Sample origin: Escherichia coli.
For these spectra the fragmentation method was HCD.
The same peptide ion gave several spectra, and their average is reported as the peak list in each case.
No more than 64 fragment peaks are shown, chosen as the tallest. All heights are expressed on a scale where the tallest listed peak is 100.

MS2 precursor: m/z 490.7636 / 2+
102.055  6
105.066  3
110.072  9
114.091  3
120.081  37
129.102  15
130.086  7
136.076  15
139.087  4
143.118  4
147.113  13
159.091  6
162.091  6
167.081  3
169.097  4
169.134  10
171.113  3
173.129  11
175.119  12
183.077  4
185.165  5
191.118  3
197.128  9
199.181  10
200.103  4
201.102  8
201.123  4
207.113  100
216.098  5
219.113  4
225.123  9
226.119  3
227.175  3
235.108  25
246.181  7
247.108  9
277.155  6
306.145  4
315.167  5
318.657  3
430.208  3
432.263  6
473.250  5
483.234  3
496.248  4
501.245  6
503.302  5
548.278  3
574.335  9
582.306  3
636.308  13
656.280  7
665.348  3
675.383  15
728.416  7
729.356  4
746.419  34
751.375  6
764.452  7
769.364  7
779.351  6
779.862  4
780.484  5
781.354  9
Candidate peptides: {"SFATAAWVK": "99%"}
Chemical formula: C47H69N11O12 | Calculated monoisotopic mass: 979.5127 Da | Bonds covered: 7 of 8 | Order not shown by the fragments: S1-F2
Peak labels: 207.113 a2 | 120.081 F immonium | 746.419 y7 | 235.108 b2 | 675.383 y6 | 129.102 y1-18 | 147.113 y1 | 574.335 y5 | 130.086 y1-17 | 246.181 y2 | 728.416 y7-18 | 432.263 y3 | 159.091 W immonium | 315.167 int. ATAA | 503.302 y4 | 219.113 int. FA | 306.145 b3 | 430.208 int. TAAW | 191.118 int. FA-28